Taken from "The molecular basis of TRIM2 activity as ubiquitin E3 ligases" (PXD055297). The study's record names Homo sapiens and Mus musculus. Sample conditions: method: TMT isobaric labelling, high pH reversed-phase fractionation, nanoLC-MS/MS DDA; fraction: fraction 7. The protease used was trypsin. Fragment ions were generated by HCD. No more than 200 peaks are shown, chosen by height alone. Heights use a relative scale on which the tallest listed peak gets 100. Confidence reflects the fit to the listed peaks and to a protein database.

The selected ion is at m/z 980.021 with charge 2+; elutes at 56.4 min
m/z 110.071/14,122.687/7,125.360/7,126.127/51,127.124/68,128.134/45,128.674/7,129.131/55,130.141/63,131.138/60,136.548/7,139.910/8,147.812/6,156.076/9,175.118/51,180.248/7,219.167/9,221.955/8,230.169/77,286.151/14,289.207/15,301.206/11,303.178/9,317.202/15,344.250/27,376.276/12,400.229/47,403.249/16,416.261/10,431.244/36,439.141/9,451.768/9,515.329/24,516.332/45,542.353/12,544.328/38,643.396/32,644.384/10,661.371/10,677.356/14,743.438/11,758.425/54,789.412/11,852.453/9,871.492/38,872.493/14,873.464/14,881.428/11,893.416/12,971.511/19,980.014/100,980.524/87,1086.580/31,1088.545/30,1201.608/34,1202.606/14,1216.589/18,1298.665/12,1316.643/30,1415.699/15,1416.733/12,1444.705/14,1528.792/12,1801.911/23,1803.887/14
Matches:
  [+229.1629]-SNLVDN[+0.9840]TNQVEVLQR (0.65)
  [+229.1629]-SNLVDNTN[+0.9840]QVEVLQR (0.30)
Marked peaks for the leading candidate: 126.127 reporter | 127.124 reporter | 128.134 reporter | 129.131 reporter | 130.141 reporter | 131.138 reporter | 175.118 y1 | 230.169 intact tag | 286.151 y2-NH3 | 289.207 a1 | 303.178 y2 | 317.202 b1 | 403.249 a2 | 416.261 y3 | 431.244 b2 | 515.329 y4 | 516.332 a3 | 544.328 b3 | 643.396 b4 | 743.438 y6 | 758.425 b5 | 871.492 y7 | 872.493 y7+i | 873.464 b6 | 971.511 parent-NH3^2 | 980.014 parent^2 | 980.524 parent^2+i | 1086.580 y9 | 1088.545 b8 | 1201.608 y10 | 1202.606 y10+i | 1216.589 b9 | 1316.643 y11 | 1415.699 y12 | 1444.705 b11 | 1528.792 y13